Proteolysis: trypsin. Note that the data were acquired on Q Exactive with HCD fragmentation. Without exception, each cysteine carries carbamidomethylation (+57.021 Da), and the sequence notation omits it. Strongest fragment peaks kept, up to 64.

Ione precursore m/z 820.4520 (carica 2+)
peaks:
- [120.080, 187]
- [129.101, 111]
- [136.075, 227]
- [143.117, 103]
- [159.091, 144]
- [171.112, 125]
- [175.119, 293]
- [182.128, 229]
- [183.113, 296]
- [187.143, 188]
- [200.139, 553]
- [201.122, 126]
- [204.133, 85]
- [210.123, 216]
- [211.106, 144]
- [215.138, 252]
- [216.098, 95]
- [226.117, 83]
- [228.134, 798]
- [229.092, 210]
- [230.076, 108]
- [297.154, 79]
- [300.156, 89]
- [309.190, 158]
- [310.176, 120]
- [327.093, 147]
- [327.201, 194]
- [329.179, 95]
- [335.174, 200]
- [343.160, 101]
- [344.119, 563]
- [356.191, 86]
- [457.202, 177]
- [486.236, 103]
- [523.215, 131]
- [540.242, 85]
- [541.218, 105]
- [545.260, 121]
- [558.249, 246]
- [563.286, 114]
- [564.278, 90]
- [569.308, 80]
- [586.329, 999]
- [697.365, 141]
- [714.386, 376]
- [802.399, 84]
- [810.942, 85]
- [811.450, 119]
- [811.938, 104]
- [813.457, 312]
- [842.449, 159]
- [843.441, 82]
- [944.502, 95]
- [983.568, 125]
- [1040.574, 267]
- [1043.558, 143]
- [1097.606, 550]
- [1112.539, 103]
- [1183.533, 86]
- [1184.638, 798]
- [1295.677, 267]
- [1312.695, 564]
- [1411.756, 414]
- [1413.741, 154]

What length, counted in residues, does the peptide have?
The peptide is 17 residues long.

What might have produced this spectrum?
KVVESGGGLVQPGGSLR [strong]

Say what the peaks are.
y1: 175.119
int. GGL: 228.134
int. GGLV: 327.201
y6-NH3: 569.308
y6: 586.329
b8: 714.386
precursor-H2O^2: 811.450
precursor-NH3^2: 811.938
y8: 813.457
y10: 983.568
y11: 1040.574
y12: 1097.606
y13: 1184.638
y14-H2O: 1295.677

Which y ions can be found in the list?
y1, y6, y8, y10, y11, y12 and y13.